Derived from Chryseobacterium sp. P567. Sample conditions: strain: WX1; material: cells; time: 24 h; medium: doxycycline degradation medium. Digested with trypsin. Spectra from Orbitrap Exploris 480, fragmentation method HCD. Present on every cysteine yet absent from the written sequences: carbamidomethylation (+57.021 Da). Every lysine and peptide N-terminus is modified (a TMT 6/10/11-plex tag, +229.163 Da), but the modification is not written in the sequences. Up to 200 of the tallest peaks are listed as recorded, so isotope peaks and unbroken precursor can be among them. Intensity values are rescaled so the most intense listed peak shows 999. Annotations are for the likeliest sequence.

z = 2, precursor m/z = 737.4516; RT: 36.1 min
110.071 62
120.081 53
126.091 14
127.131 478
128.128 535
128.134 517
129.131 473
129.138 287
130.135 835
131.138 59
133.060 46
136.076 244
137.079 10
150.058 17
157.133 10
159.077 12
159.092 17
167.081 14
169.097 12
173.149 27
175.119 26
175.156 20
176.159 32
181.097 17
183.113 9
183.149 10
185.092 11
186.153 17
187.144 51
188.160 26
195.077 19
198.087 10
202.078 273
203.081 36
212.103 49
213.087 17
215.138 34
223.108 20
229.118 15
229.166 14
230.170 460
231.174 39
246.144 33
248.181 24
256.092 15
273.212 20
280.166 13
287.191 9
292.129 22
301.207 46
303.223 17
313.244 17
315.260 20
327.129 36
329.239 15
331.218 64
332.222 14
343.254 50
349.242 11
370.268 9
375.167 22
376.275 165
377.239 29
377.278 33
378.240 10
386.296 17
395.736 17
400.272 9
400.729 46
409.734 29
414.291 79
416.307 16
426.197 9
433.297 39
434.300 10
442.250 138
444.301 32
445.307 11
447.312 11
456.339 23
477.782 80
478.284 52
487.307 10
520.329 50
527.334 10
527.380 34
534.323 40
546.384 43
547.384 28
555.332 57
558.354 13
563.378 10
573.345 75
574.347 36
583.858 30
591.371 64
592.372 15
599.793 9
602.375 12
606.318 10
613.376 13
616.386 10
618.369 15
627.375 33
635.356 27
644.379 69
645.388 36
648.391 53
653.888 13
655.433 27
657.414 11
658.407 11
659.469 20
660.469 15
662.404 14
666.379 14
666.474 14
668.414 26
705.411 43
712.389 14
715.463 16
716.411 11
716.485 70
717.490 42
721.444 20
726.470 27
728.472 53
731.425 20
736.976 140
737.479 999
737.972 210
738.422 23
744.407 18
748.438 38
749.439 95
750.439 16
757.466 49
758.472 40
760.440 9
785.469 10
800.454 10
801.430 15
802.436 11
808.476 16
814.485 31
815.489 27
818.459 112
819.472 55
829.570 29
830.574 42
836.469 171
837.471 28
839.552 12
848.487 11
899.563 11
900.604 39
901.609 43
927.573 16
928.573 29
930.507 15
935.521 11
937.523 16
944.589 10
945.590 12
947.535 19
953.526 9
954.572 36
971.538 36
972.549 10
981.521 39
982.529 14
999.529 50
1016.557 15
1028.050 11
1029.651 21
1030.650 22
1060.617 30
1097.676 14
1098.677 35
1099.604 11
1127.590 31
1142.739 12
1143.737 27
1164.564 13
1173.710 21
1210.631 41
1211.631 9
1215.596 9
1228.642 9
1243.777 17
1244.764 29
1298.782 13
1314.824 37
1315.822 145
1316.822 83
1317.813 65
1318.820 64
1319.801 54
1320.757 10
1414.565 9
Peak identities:
y1 +K	376.275
y2 +G	433.297
y3 +S	520.329
y4 +D	635.356
y5 +L	748.438
y7 +QA	947.535
y8 +I	1060.617
y9 +L	1173.710
b1 +A	301.207
b2 +L	414.291
b3 +I	527.380
b4 +Q	655.433
b5 +A	726.470
b6 +L	839.552
y7-NH3	930.507
a1	273.212
a2	386.296
tag ion	230.170
tag reporter	127.131
tag reporter	128.128
tag reporter	128.134
tag reporter	129.131
tag reporter	129.138
tag reporter	130.135
tag reporter	131.138
tag ion M+1	231.174
y1 M+1	377.278
y2 M+1	434.300
Possible identities:
- ALIQALDSGK (prob. 90%)
Chemical formula: C60[13C]8H118N14[15N]2O19; Theoretical neutral mass: 1472.8968 Da; Bonds covered: 9 of 9; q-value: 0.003; Measured neutral mass: 1472.889 Da; Termini: one end was not made by the enzyme